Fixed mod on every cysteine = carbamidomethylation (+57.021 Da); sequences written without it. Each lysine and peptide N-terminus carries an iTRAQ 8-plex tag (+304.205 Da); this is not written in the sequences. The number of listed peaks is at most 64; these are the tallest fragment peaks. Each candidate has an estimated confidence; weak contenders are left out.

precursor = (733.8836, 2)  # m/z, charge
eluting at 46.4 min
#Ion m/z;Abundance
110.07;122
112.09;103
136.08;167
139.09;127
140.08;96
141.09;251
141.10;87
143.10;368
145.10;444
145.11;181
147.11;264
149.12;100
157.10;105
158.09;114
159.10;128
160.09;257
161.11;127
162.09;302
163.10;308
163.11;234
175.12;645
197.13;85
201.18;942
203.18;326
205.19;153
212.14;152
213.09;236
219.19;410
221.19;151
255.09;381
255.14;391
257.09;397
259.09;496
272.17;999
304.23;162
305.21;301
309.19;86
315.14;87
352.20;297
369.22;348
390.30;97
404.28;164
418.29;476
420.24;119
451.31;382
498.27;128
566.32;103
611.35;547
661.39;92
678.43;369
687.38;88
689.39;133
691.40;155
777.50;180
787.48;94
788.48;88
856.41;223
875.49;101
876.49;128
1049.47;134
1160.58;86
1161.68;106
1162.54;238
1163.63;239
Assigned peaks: {"175.12": "y1 +R", "272.17": "y2 +P", "498.27": "y4 +PE", "611.35": "y5 +L", "1049.47": "y8 +YCD", "418.29": "b1 +L", "856.41": "b4 +YCD", "158.09": "y1-NH3", "255.14": "y2-NH3", "390.30": "a1", "112.09": "Imm-R-NH3", "136.08": "Imm-Y"}
ID: LYCDLPEPR [98%]
Molecular formula: C58[13C]7H103N16[15N]O19S; Monoisotopic mass: 1465.7542 Da; Mass error: -1.1 ppm; Matched intensity: 26%; Bonds covered: 5 of 8; Protein: Serotransferrin (TF, P02787); Residues: 154-162; Specificity: one end was not made by the enzyme

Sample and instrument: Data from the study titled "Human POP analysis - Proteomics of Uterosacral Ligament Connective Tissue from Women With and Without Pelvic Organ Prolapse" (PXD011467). Material from Homo sapiens was analysed. Sample conditions: material: uterosacral ligament connective tissue. Proteins were subjected to digestion with trypsin. MS/MS acquired on Q Exactive.